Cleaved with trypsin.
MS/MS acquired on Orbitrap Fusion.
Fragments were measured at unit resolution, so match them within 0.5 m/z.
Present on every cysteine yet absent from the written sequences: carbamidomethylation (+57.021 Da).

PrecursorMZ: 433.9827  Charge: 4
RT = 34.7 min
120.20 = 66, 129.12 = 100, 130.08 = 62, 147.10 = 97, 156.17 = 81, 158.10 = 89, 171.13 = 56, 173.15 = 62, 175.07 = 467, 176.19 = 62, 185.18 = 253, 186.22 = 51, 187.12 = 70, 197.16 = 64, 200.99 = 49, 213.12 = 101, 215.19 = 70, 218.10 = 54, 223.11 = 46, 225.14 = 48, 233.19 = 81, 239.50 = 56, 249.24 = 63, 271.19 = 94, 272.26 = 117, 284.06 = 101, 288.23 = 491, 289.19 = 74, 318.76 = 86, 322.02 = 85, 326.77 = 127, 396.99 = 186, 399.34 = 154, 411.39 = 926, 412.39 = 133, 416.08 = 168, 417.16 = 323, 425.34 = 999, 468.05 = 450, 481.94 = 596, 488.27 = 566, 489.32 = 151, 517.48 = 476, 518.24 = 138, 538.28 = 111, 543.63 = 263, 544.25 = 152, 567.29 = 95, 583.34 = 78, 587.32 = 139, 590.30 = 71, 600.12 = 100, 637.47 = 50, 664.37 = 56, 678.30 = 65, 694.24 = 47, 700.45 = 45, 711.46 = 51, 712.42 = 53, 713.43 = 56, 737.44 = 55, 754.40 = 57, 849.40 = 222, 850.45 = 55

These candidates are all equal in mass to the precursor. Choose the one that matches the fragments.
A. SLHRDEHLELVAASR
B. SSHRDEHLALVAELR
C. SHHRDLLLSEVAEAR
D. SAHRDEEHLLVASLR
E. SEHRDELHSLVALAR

Answer B: SSHRDEHLALVAELR.

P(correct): 99%
Peak identities: 147.10 [a2], 158.10 [y1-NH3], 175.07 [y1 or b2], 271.19 [y2-NH3], 284.06 [a3 or b7 3+], 288.23 [y2], 416.08 [b11 3+ or b7-H2O 2+], 417.16 [y3], 425.34 [b7 2+], 481.94 [b8 2+], 488.27 [y4], 489.32 [y4 isotope], 517.48 [b9 2+], 583.34 [b5], 587.32 [y5], 694.24 [b6-H2O], 700.45 [y6], 711.46 [y12 2+], 712.42 [b6], 754.40 [y7-NH3], 849.40 [b7], 850.45 [b7 isotope]